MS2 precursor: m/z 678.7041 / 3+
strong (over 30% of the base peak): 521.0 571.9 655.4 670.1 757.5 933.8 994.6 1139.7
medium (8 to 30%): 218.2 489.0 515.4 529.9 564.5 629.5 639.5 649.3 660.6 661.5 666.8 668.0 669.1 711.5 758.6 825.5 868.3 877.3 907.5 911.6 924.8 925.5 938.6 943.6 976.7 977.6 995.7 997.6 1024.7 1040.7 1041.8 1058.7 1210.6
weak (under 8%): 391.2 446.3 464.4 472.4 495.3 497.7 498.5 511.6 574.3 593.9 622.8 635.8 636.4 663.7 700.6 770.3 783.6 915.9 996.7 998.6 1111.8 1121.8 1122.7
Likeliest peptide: APIGRPSPMSPWGK(cam)PTLGK
Probability correct: 70%
Competing matches: none close
Observed mass: 2033.090 Da
Peak annotations:
mz,ion
515.4,y5
700.6,y6
757.5,y7
943.6,y8
472.4,y8++
1040.7,y9
521.0,y9++
770.3,y14++
877.3,y16++
933.8,y17++
622.8,y17+++
655.4,y18+++
495.3,b5
907.5,b9
994.6,b10
497.7,b10++
639.5,b12++
915.9,b17++
574.3,b6-H2O
489.0,b10-H2O++
564.5,y10++ or a6
758.6,y7 13C
995.7,b10 13C
1041.8,y9 13C

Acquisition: Organism of origin: Staphylococcus aureus subsp. aureus str. Newman. The sample: strain: Newman; material: cells; medium: chemically defined medium without methionine; treatment: methionine addition after methionine deprivation; dose: 10 mM methionine; time: 240 min after methionine addition; method: Orbitrap Elite, label-free. The digest was prepared with trypsin. Peptides were fragmented with CID. Fragments were measured at unit resolution, so match them within 0.5 m/z.